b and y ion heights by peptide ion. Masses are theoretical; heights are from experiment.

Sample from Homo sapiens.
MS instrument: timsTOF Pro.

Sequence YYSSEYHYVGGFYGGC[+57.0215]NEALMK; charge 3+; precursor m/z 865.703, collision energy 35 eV
• 278.153 → 14 y2
• 327.134 → 48 b2
• 391.237 → 35 y3
• 414.166 → 38 b3
• 433.199 → 29 y7++
• 461.710 → 28 y8++
• 462.274 → 33 y4
• 465.685 → 22 b7++
• 490.220 → 20 y9++
• 571.752 → 23 y10++
• 591.317 → 13 y5
• 596.751 → 25 b9++
• 630.241 → 15 b5
• 645.286 → 41 y11++
• 653.772 → 35 b11++
• 673.797 → 28 y12++
• 702.308 → 11 y13++
• 705.360 → 24 y6
• 727.307 → 51 b12++
• 751.842 → 18 y14++
• 793.304 → 14 b6
• 808.838 → 30 b13++
• 833.374 → 37 y15++
• 837.349 → 21 b14++
• 865.391 → 18 y7
• 865.860 → 16 b15++
• 901.903 → 23 y16++
• 922.412 → 53 y8
• 930.363 → 23 b7
• 979.434 → 100 y9
• 983.435 → 37 y17++
• 1047.956 → 16 y18++
• 1067.418 → 21 b18++
• 1091.472 → 34 y19++
• 1093.426 → 19 b8
• 1102.936 → 14 b19++
• 1134.988 → 75 y20++
• 1142.497 → 21 y10
• 1159.478 → 45 b20++
• 1192.495 → 28 b9
• 1216.520 → 15 y21++
• 1224.999 → 10 b21++
• 1249.516 → 17 b10
• 1289.565 → 2 y11
• 1306.537 → 5 b11
• 1403.608 → 14 y13
• 1453.606 → 19 b12
• 1502.677 → 34 y14
• 1673.691 → 22 b14

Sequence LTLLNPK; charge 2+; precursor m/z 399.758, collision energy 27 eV
• 244.166 → 52 y2
• 328.223 → 40 b3
• 358.208 → 62 y3
• 471.293 → 38 y4
• 584.377 → 100 y5
• 685.424 → 61 y6

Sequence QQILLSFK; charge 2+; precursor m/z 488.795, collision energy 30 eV
• 257.124 → 17 b2
• 294.181 → 27 y2
• 370.208 → 11 b3
• 381.213 → 48 y3
• 494.297 → 100 y4
• 607.381 → 54 y5
• 683.409 → 5 b6
• 720.465 → 46 y6
• 830.477 → 10 b7
• 848.524 → 12 y7

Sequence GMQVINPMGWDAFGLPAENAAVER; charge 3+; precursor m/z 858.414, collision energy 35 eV
• 304.162 → 50 y2
• 317.128 → 83 b3
• 474.267 → 37 y4
• 478.743 → 65 y9++
• 529.280 → 42 b5
• 545.304 → 35 y5
• 659.347 → 32 y6
• 788.390 → 76 y7
• 859.427 → 47 y8
• 871.416 → 59 b8
• 917.433 → 100 y17++
• 928.438 → 45 b9
• 956.480 → 60 y9
• 965.959 → 50 y18++
• 1114.517 → 59 b10
• 1126.585 → 37 y11
• 1459.718 → 18 y14

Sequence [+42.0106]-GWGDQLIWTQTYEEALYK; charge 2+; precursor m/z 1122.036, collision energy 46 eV
• 310.176 → 58 y2
• 423.260 → 100 y3
• 494.297 → 66 y4
• 623.340 → 70 y5
• 752.383 → 49 y6
• 998.473 → 6 b8
• 1016.494 → 42 y8
• 1099.521 → 54 b9
• 1245.600 → 67 y10